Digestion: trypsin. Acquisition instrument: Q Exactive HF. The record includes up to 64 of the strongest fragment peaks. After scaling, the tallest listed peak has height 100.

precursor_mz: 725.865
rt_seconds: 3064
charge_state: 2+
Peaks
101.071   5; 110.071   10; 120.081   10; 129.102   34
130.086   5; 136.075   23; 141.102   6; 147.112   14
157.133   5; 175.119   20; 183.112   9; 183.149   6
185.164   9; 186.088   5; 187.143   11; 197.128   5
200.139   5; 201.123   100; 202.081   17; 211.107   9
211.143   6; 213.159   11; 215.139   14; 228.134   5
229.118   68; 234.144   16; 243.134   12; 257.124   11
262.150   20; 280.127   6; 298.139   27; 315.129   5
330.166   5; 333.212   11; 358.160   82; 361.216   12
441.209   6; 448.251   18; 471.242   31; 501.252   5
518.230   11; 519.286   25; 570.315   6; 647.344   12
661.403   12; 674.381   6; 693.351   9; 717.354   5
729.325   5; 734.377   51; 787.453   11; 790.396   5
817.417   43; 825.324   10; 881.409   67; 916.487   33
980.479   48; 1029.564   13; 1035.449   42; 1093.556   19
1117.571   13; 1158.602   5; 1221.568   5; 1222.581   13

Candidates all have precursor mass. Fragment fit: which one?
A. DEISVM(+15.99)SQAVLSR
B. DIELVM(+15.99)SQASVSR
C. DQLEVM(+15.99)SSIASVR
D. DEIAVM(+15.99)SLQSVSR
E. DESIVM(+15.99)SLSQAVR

Answer: B
The b and y ions that match come to 4 for A, 16 for B, 2 for C, 6 for D and 1 for E.

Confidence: near certain
Peak assignments:
  101.071 imm. Q
  175.119 y1
  185.164 internal LV-CO
  201.123 a2
  211.107 b2-H2O
  213.159 internal LV
  215.139 internal IE-CO
  229.118 b2
  243.134 internal IE
  262.150 y2
  330.166 a3
  358.160 b3
  361.216 y3
  441.209 y8++
  448.251 y4
  471.242 b4
  519.286 y5
  570.315 b5
  647.344 y6
  717.354 b6
  734.377 y7
  817.417 y8-CH4SO
  881.409 y8
  916.487 y9-CH4SO
  980.479 y9
  1029.564 y10-CH4SO
  1093.556 y10
  1158.602 y11-CH4SO